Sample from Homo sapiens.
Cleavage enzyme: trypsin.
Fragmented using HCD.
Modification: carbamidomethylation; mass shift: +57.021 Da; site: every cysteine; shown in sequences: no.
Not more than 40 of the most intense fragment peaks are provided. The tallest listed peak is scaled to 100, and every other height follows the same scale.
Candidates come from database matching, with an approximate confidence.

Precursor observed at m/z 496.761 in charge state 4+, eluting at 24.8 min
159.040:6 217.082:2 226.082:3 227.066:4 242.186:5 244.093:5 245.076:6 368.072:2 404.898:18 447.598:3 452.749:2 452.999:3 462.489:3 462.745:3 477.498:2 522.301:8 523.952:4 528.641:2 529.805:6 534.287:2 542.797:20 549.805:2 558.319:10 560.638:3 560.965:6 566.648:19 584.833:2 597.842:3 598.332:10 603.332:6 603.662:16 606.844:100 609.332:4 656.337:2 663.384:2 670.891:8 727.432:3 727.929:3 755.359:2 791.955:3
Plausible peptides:
#1 (carb)-DQDELKPGPTNRSRVTK (confident)
Modifications: carbamylation on the N-terminus; Share of listed intensity explained: 70%; Bonds covered: 8 of 16; Source protein: Scaffold attachment factor B2 (SAFB2, Q14151); Organism: Homo sapiens; Observed mass: 1983.015 Da; Order not shown by the fragments: P9-K17
Matched peaks: y9++ 529.805 | y10++ +G 558.319 | y11++ +P 606.844 | y11+++ 404.898 | y12++ +K 670.891 | y12+++ 447.598 | y13++ +L 727.432 | y14++ +E 791.955 | y15+++ +D 566.648 | y16+++ +Q 609.332 | b1 +(carb)-D 159.040 | y10-NH3++ 549.805 | y11-H2O++ 597.842 | y11-NH3++ 598.332 | internal DE-CO 217.082 | internal DE-H2O 227.066 | internal LK 242.186 | internal QD 244.093 | internal DE 245.076 | y13++ iso1 727.929